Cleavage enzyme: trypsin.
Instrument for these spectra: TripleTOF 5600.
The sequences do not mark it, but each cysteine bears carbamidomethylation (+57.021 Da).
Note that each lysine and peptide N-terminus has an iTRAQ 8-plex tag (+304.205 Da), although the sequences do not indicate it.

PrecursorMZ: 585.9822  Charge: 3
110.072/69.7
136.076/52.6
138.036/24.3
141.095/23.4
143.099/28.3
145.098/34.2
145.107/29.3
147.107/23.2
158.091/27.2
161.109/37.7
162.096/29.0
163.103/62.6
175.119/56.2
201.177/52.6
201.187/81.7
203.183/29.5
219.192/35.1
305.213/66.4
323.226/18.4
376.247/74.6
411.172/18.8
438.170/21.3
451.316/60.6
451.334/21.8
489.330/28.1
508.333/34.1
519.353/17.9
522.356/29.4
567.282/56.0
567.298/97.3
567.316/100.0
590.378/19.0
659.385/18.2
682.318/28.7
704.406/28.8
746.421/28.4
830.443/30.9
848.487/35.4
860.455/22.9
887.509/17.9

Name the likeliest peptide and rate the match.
{"ALTNSGLIDPASHR": "99%"}

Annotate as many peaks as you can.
[(110.072, "immonium H"), (158.091, "y(1)-NH3"), (175.119, "y(1)"), (305.213, "cleaved tag"), (376.247, "b(1)"), (489.330, "b(2)"), (567.298, "y(5)"), (590.378, "b(3)"), (682.318, "y(6)"), (848.487, "b(6)")]

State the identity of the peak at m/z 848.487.
The ion observed at m/z 848.487 is b(6). It represents the first 6 residues (ALTNSG), charge 1+.